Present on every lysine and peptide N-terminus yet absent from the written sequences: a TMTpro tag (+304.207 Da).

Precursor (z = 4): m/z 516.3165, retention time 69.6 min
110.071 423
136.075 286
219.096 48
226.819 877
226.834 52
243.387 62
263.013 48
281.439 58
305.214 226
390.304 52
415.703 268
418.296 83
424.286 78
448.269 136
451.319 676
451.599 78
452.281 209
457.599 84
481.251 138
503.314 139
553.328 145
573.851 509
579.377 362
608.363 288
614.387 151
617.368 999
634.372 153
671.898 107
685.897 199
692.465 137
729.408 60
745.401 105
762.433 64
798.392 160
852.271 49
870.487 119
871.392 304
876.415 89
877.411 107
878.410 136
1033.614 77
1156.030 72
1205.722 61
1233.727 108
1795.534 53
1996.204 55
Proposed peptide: RLGLSMALSHLQK
Assignment confidence: 0.98
Modified residues: only the fixed ones | Precursor mass error: -0.4 ppm | Intensity explained: 49% | Bonds covered: 6 of 12 | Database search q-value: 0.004 | Protein: Large ribosomal subunit protein uL4 (rplD, P61061) | Order taken from the database: R1-A7
Peaks accounted for:
y_1	451.32
y_2	579.38
y_3	692.47
b_7	1033.61
b_8^2+	573.85
b_9	1233.73
b_9^2+	617.37
b_10^2+	685.90
b_10^3+	457.60
b_3-NH3	614.39
b_9-H2O^2+	608.36
imm(H)	110.07
intact tag	305.21

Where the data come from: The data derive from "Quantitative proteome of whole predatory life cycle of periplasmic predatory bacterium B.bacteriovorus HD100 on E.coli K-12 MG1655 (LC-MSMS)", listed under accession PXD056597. The biological source of the sample is Bdellovibrio bacteriovorus HD100. Sample details: strain: HD100 and K-12 MG1655; material: cell pellet; genotype: wild type; medium: Ca/HEPES buffer. Proteins were subjected to digestion with trypsin. Instrument | Orbitrap Fusion Lumos.